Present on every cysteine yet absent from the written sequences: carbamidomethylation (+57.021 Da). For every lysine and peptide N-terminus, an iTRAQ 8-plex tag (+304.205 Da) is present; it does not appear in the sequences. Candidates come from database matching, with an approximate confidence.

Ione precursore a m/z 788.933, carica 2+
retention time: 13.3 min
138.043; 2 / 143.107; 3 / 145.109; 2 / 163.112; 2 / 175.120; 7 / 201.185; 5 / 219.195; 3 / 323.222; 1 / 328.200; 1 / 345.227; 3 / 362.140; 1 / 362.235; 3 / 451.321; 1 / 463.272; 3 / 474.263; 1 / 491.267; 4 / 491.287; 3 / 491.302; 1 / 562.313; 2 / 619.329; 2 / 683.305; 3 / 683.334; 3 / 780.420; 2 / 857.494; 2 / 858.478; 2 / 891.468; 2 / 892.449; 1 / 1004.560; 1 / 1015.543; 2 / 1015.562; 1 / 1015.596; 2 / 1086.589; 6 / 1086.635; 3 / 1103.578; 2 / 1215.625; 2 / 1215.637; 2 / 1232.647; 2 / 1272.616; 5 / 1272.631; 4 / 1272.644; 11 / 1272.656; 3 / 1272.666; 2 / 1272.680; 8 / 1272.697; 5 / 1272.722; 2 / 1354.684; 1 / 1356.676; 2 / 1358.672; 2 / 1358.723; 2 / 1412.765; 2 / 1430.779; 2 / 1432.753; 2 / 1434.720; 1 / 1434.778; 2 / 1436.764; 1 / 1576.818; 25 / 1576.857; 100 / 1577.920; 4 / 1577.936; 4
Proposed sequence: GEAGTGNIVEAVR
Est. probability: 0.90
PTMs: only the fixed ones; Molecular formula: C59[13C]7H113N20[15N]O23; Share of listed intensity explained: 51%; Cleavages seen: 8 of 12; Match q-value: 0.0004; Stretches of unproven order: G6-V9, A11-V12
Ion assignments:
- 175.120: y1
- 328.200: y3-NH3
- 345.227: y3
- 362.235: b1
- 474.263: y4
- 491.267: b2
- 562.313: b3
- 619.329: b4
- 780.420: prec-NH3^2
- 857.494: y8
- 1015.562: y10
- 1086.589: y11
- 1215.625: b10-NH3
- 1215.637: y12
- 1232.647: b10
- 1576.857: prec

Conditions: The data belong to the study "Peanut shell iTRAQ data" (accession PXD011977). The origin of the sample is Arachis hypogaea. Conditions of this sample: run type: fraction series; material: shell; extract: high-pH reversed-phase peptide fraction; itraq channels: mixed treatment conditions. The digest was prepared with trypsin. For these measurements the instrument was TripleTOF 5600.